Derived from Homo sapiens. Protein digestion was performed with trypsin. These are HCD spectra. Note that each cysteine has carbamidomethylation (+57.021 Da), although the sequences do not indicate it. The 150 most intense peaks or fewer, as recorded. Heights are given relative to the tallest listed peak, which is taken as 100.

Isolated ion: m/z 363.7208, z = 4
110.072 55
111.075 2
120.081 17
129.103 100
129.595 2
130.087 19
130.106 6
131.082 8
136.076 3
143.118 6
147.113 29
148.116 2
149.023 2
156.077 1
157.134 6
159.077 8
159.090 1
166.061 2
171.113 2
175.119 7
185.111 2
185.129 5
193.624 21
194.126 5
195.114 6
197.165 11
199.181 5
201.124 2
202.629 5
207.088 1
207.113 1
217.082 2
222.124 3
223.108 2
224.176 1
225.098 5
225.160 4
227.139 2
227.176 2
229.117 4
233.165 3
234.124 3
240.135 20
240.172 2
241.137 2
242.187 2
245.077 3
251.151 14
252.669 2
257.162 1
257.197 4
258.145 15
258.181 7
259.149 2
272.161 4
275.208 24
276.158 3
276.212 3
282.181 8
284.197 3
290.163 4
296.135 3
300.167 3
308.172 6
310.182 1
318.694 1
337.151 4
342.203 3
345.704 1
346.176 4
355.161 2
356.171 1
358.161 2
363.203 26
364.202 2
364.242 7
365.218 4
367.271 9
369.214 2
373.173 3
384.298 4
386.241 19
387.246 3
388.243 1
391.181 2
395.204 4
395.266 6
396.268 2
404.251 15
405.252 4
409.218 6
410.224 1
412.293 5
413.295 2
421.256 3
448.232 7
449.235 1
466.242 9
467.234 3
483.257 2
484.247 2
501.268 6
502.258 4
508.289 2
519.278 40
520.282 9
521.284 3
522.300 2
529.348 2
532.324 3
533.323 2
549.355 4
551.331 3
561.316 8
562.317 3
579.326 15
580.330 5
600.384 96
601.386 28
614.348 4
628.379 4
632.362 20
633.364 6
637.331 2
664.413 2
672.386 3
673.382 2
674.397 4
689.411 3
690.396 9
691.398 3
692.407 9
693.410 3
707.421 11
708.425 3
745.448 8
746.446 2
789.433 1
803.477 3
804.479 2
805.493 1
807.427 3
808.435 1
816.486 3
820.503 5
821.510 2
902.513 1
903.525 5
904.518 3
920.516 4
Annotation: 147.11 [y_1 +K]; 275.21 [y_2 +K]; 404.25 [y_3 +E]; 202.63 [y_3^2+]; 519.28 [y_4 +D]; 632.36 [y_5 +L]; 745.45 [y_6 +L]; 816.49 [y_7 +A]; 903.53 [y_8 +S]; 242.19 [b_2 +KL]; 412.29 [b_4 +GI]; 549.36 [b_5 +H]; 318.69 [b_6^2+ +S]; 707.42 [b_7 +A]; 820.50 [b_8 +L]; 129.10 [y_1-H2O]; 130.09 [y_1-NH3]; 257.20 [y_2-H2O]; 258.18 [y_2-NH3]; 129.60 [y_2-NH3^2+]; 386.24 [y_3-H2O]; 193.62 [y_3-H2O^2+]; 501.27 [y_4-H2O]; 614.35 [y_5-H2O]; 308.17 [y_5-NH3^2+]; 224.18 [b_2-H2O]; 225.16 [b_2-NH3]; 282.18 [b_3-NH3]; 395.27 [b_4-NH3]; 532.32 [b_5-NH3]; 310.18 [b_6-NH3^2+]; 689.41 [b_7-H2O]; 690.40 [b_7-NH3]; 345.70 [b_7-NH3^2+]; 803.48 [b_8-NH3]; 384.30 [a_4]; 131.08 [int. SA-CO]; 143.12 [int. LG-CO]; 157.13 [int. AL-CO]; 159.08 [int. SA]; 171.11 [int. LG]; 185.13 [int. AL]; 199.18 [int. LL-CO]; 201.12 [int. LD-CO]; 207.09 [int. HS-H2O]; 217.08 [int. DE-CO]; 225.10 [int. HS]; 227.18 [int. LL]; 229.12 [int. LD]; 240.14 [int. EK-H2O]; 245.08 [int. DE]; 251.15 [int. IH]; 258.15 [int. EK]; 272.16 [int. SAL]; 284.20 [int. LGI]; 296.14 [int. HSA]; 342.20 [int. LLD]; 355.16 [int. DEK-H2O]; 358.16 [int. LDE]; 373.17 [int. DEK]; 395.20 [int. GIHS]; 409.22 [int. IHSA]; 421.26 [int. LGIH]; 110.07 [Imm-H]; 111.08 [Imm-H isotope]; 130.11 [y_1-H2O isotope]; 148.12 [y_1 isotope]; 194.13 [y_3-H2O^2+ isotope]; 241.14 [int. EK-H2O isotope]; 259.15 [int. EK isotope]; 276.21 [y_2 isotope]; 387.25 [y_3-H2O isotope]; 396.27 [b_4-NH3 isotope]; 405.25 [y_3 isotope]; 410.22 [int. IHSA isotope]; 413.30 [b_4 isotope]; 520.28 [y_4 isotope]; 521.28 [y_4 2nd isotope]; 533.32 [b_5-NH3 isotope]; 633.36 [y_5 isotope]; 691.40 [b_7-NH3 isotope]; 708.43 [b_7 isotope]; 746.45 [y_6 isotope]; 804.48 [b_8-NH3 isotope]; 821.51 [b_8 isotope]
Best match: KLGIHSALLDEKK
Estimated confidence: 99%
Alternative assignments: none close
Calculated monoisotopic mass: 1450.8508 Da
Matched intensity: 64%
Source protein: Glutaredoxin-related protein 5, mitochondrial (GLRX5, Q86SX6)
Position in protein: 140-152
Precursor neutral mass: 1450.854 Da